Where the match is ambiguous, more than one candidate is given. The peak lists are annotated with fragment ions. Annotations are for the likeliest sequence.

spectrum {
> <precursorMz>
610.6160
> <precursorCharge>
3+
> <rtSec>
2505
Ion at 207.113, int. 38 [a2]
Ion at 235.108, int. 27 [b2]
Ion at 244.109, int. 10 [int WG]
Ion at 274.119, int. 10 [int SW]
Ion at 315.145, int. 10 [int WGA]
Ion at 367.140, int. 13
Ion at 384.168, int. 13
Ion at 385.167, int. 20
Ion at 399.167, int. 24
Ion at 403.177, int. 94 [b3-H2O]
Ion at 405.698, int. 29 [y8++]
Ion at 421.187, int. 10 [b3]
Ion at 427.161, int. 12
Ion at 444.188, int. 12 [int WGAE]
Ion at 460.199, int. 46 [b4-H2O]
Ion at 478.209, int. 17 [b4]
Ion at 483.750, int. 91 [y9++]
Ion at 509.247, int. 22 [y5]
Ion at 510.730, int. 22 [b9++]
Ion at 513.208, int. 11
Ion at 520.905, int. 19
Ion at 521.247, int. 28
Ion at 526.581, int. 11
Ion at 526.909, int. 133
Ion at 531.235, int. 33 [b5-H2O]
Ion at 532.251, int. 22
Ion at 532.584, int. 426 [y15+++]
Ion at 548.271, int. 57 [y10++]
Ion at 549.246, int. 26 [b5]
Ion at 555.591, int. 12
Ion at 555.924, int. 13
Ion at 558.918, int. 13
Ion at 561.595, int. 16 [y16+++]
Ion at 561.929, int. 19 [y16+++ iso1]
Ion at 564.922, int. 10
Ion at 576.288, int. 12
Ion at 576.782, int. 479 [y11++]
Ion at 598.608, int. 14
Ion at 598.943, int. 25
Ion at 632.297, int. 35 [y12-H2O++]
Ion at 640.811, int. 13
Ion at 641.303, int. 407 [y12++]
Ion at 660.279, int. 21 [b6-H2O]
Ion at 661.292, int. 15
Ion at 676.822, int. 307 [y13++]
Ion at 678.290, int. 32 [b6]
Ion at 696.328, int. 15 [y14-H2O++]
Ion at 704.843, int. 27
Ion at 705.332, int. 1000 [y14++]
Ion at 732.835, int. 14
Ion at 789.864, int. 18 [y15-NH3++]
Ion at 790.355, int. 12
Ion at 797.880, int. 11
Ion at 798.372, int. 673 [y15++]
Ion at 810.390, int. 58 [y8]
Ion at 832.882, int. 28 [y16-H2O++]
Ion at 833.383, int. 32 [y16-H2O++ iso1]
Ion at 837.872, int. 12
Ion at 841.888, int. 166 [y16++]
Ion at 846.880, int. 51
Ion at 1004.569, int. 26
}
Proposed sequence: FSWGAEGQ[+0.9840]RPGFGYGGR (almost certain)
Modifications: deamidation on Q8; Elemental formula: C83H112N24O24; Calculated monoisotopic mass: 1828.8281 Da; Precursor mass error: -1.1 ppm; Share of listed intensity explained: 88%; Backbone bonds with an ion: 10 of 16; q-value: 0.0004; Taxon: Homo sapiens; Neutral mass: 1828.826 Da; Stretches of unproven order: P10-F12, G13-R17

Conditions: Sample source (organism): Homo sapiens. Experimental condition: material: cerebral cortex; time: adult. Protease: trypsin. Acquired on LTQ Orbitrap Velos with CID.